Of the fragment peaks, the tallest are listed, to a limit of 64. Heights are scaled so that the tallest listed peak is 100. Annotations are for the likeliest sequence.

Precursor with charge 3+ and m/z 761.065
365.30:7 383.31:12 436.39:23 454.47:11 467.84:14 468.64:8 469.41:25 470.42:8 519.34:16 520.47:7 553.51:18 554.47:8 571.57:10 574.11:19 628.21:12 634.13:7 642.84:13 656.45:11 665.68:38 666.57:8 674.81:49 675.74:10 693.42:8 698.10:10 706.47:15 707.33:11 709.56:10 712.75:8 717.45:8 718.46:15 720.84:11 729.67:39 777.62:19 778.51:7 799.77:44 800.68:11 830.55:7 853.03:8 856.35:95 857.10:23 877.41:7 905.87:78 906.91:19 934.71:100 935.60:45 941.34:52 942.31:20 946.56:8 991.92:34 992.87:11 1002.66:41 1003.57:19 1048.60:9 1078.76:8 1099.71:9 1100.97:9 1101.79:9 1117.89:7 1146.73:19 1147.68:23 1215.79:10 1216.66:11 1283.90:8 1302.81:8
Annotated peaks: 709.56 [y6]; 934.71 [y8]; 467.84 [y8(2+)]; 1146.73 [y10]; 706.47 [y12(2+)]; 799.77 [y14(2+)]; 856.35 [y15(2+)]; 905.87 [y16(2+)]; 941.34 [y17(2+)]; 991.92 [y18(2+)]; 674.81 [b13(2+)]; 574.11 [y10(2+) or b16(3+)]; 935.60 [y8 isotope]
Putative peptide: EGLTAVISVKHPDPQFEGQTK
Probability correct: 99%
PTMs: none
Formula: C101H161N27O33
Backbone bonds with an ion: 9 of 20
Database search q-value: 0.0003
Protein match: DNA gyrase subunit B (gyrB, A0A6C0UT41)
Residues: 322-342

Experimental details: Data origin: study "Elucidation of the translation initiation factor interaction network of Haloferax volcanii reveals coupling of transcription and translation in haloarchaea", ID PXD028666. organism=Haloferax volcanii. Nickel-chelating Sepharose affinity eluates dialyzed, trypsin digested, C18 desalted; nanoLC on 50 cm C18 column, Orbitrap Velos Pro, data-dependent CID or HCD MS/MS; Proteome Discoverer SEQUEST search. The proteins were cleaved with trypsin. Note that the data were acquired on LTQ Orbitrap Velos with CID fragmentation. Low-resolution MS/MS; allow 0.5 m/z on fragment masses.